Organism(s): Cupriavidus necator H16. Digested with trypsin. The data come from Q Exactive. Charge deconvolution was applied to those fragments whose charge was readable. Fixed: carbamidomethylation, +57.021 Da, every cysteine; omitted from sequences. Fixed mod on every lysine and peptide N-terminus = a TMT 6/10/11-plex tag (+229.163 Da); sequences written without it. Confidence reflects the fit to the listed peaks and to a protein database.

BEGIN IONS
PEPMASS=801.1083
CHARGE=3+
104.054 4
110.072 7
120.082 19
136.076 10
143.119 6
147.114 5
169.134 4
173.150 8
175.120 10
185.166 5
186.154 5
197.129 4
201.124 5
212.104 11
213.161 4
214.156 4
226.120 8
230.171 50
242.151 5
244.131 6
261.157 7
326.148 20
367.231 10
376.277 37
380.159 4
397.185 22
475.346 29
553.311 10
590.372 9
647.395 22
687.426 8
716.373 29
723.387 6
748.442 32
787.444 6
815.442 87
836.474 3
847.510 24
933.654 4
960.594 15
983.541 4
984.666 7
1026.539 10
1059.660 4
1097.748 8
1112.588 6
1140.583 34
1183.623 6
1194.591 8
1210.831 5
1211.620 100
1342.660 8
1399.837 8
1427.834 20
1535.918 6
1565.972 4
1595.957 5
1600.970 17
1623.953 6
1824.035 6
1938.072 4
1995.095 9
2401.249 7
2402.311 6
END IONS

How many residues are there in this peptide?
A total of 17 residues.

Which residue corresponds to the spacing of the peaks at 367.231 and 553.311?
Difference 186.080, in line with tryptophan (W) (residue mass 186.079).

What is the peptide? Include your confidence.
HWYVPNNAMVIVTGDVK
Estimated confidence: confident

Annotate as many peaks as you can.
| m/z | ion |
|---|---|
| 104.054 | Imm-M |
| 110.072 | Imm-H |
| 136.076 | Imm-Y |
| 169.134 | VP-CO internal |
| 185.166 | VI-CO internal |
| 197.129 | VP internal |
| 201.124 | VT internal |
| 212.104 | PN internal |
| 213.161 | VI internal |
| 230.171 | cleaved tag |
| 326.148 | PNN internal |
| 367.231 | b1 |
| 376.277 | y1 |
| 397.185 | PNNA internal |
| 475.346 | y2 |
| 553.311 | b2 |
| 590.372 | y3 |
| 647.395 | y4 |
| 716.373 | b3 |
| 748.442 | y5 |
| 787.444 | a4 |
| 815.442 | b4 |
| 847.510 | y6 |
| 960.594 | y7 |
| 1026.539 | b6 |
| 1059.660 | y8 |
| 1112.588 | a7 |
| 1140.583 | b7 |
| 1183.623 | a8 |
| 1194.591 | b8-NH3 |
| 1211.620 | b8 |
| 1342.660 | b9 |

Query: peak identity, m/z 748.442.
It is y5 at m/z 748.442: the last 5 residues (TGDVK), charge 1+.